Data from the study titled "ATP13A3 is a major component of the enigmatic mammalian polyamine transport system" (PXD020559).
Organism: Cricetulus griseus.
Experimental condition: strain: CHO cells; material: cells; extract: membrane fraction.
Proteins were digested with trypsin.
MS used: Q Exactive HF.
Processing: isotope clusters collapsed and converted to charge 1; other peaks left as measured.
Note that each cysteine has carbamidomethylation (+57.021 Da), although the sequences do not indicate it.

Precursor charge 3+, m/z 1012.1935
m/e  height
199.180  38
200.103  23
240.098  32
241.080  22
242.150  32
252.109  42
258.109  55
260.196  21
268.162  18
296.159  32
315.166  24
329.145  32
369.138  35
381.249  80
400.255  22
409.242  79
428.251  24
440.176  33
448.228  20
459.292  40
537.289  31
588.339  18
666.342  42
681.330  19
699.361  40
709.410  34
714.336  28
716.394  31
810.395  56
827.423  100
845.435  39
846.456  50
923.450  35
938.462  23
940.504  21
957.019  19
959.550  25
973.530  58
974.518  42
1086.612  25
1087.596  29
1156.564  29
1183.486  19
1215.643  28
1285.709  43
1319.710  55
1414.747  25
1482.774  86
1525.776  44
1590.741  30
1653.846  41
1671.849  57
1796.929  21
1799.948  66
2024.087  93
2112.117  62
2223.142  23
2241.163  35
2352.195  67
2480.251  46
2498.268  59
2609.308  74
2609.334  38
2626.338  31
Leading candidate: [Gln->pyro-Glu]-QALIQEQEAQIKEQEAQIKEQEAQIK
Confidence: very high
Also possible: none close
Molecular formula: C130H216N36O47 | Calculated mass: 3033.5619 Da | Share of listed intensity explained: 64% | Bonds covered: 18 of 25 | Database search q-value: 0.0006
Matched peaks: 827.42 y7-H2O+; 2024.09 y17-NH3+; 381.25 a4+; 409.24 b4+; 2609.31 y22-NH3+; 2352.20 y20-NH3+; 1799.95 y15+; 2112.12 y18+; 2498.27 y21+; 973.53 y8+; 1671.85 y14+; 258.11 int. QE; 2480.25 y21-H2O+; 1525.78 y13-NH3+; 1285.71 y11+; 666.34 b6+; 1653.85 y14-H2O+; 699.36 y6-NH3+; 459.29 y4+; 845.44 y7+; 923.45 b8+; 2241.16 y19+; 242.15 int. IQ; 329.15 int. QEA; 296.16 b3+; 240.10 int. QE-H2O; 2626.34 y22+; 716.39 y6+; 1414.75 y12+; 1086.61 y9+; 2223.14 y19-H2O+; 200.10 int. AQ; 260.20 y2+; 957.02 y16++; 268.16 a3+; 588.34 y5+